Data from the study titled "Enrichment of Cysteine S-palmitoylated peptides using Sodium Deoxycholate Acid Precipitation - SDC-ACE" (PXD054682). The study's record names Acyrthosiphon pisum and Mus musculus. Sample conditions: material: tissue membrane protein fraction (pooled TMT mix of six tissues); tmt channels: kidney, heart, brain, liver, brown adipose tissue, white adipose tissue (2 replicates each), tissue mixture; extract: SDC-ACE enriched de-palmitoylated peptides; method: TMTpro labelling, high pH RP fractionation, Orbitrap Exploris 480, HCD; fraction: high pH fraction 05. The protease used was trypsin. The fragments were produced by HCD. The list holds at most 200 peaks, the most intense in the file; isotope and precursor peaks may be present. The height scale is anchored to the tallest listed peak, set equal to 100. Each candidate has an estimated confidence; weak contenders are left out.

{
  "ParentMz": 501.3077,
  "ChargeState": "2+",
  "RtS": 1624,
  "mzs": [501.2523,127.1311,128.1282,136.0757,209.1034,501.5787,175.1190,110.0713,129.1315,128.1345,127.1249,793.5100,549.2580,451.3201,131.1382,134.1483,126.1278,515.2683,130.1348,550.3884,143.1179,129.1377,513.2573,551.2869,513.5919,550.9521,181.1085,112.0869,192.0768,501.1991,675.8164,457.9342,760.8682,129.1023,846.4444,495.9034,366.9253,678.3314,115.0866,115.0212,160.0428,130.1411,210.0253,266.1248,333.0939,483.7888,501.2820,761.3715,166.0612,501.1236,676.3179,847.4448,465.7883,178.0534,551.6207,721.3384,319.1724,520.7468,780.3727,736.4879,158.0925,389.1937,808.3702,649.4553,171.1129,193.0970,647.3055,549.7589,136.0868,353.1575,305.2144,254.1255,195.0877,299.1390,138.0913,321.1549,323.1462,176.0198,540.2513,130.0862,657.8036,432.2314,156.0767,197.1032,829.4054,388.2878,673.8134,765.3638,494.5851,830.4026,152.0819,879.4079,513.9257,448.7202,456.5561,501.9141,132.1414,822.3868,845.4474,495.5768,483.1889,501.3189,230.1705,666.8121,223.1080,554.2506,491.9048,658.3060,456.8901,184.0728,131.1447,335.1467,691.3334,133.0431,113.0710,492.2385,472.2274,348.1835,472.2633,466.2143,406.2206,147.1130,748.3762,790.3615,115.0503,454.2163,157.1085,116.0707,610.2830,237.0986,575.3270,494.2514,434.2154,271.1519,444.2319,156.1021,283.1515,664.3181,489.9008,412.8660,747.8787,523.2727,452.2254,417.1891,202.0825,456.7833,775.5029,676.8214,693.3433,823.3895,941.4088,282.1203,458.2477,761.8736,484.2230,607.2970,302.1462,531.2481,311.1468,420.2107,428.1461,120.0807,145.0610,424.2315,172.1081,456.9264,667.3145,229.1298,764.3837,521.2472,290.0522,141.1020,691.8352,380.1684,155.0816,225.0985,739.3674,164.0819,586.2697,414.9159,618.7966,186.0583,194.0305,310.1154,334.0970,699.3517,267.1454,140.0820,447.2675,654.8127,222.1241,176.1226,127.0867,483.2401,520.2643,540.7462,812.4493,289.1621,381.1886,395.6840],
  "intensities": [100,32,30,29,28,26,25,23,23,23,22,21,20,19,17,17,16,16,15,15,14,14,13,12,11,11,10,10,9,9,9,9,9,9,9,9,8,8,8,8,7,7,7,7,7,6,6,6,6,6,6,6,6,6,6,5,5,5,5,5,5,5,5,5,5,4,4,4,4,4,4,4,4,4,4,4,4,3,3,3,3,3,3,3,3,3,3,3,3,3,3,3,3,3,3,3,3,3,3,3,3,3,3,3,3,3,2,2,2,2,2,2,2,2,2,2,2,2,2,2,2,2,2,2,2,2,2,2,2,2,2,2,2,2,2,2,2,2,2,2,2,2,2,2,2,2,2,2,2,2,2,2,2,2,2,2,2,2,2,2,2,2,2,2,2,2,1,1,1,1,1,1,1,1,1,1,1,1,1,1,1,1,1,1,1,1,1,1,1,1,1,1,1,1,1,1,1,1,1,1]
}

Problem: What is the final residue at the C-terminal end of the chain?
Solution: That is lysine (K).

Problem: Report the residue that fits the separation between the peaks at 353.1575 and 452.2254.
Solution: gap=99.0679; residue=valine (V); residue mass=99.0684

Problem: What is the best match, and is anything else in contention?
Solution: AHGSVVK[TMTpro]
Posterior probability: 99%

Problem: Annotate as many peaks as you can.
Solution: 127.13 [tag reporter], 128.13 [tag reporter], 209.10 [b(2)], 110.07 [Imm-H], 129.13 [tag reporter], 128.13 [tag reporter], 127.12 [tag reporter], 793.51 [y(5)], 451.32 [y(1)], 131.14 [tag reporter], 134.15 [tag reporter], 126.13 [tag reporter], 130.13 [tag reporter], 550.39 [y(2)], 129.14 [tag reporter], 181.11 [a(2)], 130.14 [tag reporter], 266.12 [b(3)], 465.79 [y(6)++], 736.49 [y(4)], 649.46 [y(3)], 353.16 [b(4)], 305.21 [tag ion], 132.14 [tag reporter], 131.14 [tag reporter], 335.15 [b(4)-H2O], 434.22 [b(5)-H2O], 452.23 [b(5)], 456.78 [y(6)-H2O++], 775.50 [y(5)-H2O], 282.12 [int HGS], 424.23 [a(5)], 267.15 [b(6)-H2O++], 381.19 [int HGSV]

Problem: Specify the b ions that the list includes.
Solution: b2, b3, b4 and b5.

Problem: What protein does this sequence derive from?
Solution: Cytochrome c oxidase subunit 4 isoform 1, mitochondrial (Cox4i1, P19783, Mus musculus), residues 23 to 29.

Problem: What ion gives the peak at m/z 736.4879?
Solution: Peak at m/z 736.4879, assigned y(4): the last 4 residues (SVVK), charge 1+.

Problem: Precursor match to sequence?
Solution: With a calculated m/z of 501.3068, the error comes to +1.8 ppm.